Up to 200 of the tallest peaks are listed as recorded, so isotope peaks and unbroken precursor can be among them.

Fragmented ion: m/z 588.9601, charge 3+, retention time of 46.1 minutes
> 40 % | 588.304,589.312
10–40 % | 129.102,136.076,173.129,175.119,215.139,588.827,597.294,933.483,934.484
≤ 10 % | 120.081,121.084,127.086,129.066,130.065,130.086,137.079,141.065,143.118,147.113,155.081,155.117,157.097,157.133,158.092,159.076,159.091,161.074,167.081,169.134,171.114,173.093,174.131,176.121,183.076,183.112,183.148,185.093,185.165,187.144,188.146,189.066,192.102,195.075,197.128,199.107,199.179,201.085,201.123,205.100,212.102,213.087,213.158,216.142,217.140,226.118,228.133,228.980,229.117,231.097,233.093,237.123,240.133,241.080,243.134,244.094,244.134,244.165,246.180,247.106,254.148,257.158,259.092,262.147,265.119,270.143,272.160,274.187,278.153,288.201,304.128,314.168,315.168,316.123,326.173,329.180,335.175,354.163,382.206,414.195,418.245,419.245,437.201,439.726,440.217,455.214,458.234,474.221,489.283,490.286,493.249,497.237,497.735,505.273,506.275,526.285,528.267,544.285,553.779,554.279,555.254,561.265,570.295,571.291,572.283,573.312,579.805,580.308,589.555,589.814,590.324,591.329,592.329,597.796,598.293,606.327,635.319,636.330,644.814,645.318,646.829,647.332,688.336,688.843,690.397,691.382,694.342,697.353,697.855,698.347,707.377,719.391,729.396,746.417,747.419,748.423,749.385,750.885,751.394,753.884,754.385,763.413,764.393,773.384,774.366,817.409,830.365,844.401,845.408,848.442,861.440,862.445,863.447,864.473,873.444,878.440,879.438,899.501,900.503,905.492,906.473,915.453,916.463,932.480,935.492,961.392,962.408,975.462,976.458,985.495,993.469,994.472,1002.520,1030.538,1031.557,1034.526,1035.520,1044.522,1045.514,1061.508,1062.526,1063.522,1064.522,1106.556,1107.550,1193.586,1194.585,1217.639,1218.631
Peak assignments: -
Putative IDs: no reliable match

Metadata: Conditions of this sample: organism: Metallosphaera javensis; material: whole cells; treatment: none (host monoculture). Proteins were proteolysed with trypsin. Mass spectrometer Orbitrap Exploris 480, fragmentation HCD.